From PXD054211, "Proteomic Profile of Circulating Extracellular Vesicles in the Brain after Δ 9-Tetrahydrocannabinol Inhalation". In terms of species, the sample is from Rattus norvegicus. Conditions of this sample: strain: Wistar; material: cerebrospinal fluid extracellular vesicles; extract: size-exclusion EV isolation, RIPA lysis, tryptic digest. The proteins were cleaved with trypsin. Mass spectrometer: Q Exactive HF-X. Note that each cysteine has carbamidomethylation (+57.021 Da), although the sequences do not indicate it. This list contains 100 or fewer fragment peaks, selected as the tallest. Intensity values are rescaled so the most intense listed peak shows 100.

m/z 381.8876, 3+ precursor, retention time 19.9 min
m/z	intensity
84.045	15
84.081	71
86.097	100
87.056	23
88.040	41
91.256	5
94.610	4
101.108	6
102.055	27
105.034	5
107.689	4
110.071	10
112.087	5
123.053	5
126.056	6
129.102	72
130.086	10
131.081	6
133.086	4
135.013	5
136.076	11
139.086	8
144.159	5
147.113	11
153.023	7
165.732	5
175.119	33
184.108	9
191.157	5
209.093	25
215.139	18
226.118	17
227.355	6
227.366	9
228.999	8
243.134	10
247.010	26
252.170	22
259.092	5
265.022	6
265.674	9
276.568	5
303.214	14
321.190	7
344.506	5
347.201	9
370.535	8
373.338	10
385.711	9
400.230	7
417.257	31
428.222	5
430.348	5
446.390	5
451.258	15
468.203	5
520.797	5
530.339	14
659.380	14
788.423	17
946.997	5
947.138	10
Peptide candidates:
- NKLEELNKR, 70%
- LEIEELNRK, 20%
Matched peaks (top candidate):
84.05,Imm-E-H2O
84.08,Imm-K-NH3
86.10,Imm-L/I
87.06,a1
101.11,Imm-K
102.06,Imm-E
112.09,Imm-R-NH3
175.12,y1
226.12,b2-NH3
265.67,y4²⁺
303.21,y2
321.19,y5-H2O²⁺
385.71,y6-H2O²⁺
400.23,y3-NH3
417.26,y3
451.26,y7²⁺
530.34,y4
659.38,y5
788.42,y6